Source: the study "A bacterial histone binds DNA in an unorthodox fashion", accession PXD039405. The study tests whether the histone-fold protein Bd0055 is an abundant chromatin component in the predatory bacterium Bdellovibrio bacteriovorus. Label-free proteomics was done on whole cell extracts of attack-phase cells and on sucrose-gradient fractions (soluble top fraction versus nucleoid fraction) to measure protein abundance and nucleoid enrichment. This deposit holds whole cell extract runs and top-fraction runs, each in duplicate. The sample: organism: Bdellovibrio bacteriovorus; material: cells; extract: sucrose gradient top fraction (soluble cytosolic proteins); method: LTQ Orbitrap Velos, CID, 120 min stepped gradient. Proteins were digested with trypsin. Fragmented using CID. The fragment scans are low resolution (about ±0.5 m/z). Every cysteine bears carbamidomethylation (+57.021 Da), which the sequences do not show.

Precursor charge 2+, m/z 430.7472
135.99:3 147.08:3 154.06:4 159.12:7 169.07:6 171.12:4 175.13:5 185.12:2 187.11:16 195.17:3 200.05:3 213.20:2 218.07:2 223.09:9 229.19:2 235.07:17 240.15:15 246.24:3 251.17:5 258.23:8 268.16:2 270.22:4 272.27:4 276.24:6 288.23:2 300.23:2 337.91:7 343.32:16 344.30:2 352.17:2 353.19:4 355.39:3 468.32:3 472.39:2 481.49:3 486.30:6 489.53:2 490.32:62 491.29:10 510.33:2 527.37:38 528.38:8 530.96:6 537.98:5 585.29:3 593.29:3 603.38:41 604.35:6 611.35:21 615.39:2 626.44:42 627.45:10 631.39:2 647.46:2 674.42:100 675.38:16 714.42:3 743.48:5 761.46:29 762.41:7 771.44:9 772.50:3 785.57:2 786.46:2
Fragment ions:
y1: 175.13
y2: 276.24
y4: 490.32
y5: 603.38
y6: 674.42
y7: 761.46
b2: 187.11
b5: 486.30
y7-H2O: 743.48
b2-H2O: 169.07
b3-H2O: 240.15
b4-H2O: 353.19
b5-H2O: 468.32
a2: 159.12
a4: 343.32
y4 isotope: 491.29
y5 isotope: 604.35
y6 isotope: 675.38
y7 isotope: 762.41
Best match: VSALDVTR (99%)
Monoisotopic mass: 859.4763 Da
Precursor error: +4.1 ppm
Intensity explained: 57%
Bonds covered: 7 of 7
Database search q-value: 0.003
Neutral mass: 859.480 Da